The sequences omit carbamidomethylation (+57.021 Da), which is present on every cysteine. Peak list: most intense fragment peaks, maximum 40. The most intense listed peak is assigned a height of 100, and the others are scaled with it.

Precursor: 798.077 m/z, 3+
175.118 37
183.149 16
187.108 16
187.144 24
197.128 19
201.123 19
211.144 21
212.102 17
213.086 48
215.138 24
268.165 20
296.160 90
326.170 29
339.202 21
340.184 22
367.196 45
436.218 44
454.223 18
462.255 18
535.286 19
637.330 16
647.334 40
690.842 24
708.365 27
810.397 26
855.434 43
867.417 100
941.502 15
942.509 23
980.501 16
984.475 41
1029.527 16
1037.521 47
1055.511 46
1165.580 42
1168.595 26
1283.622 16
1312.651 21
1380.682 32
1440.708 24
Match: [Gln->pyro-Glu]-QIAASVGTQLGAFGAGLGYGQSEVK
Match confidence: 0.99
Mods: cyclisation to pyroglutamate on the N-terminus; Molecular formula: C106H166N28O35; Share of listed intensity explained: 52%; Cleavages seen: 12 of 24; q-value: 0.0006; Order not shown by the fragments: Q1-A3, V6-L10, G11-A12, G14-A15, G20-Q21, S22-K25
Ions assigned: internal-SV = 187.108, a2 = 197.128, a3 = 268.165, b3 = 296.160, a4 = 339.202, b4 = 367.196, b5-18 = 436.218, b5 = 454.223, y4 = 462.255, b6-18 = 535.286, y6 = 647.334, y7 = 810.397, y8 = 867.417, y9 = 980.501, y10 = 1037.521, y12 = 1165.580, y13 = 1312.651, y15 = 1440.708

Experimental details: Proteolysis was carried out with trypsin. Which instrument and fragmentation? Q Exactive Plus and HCD.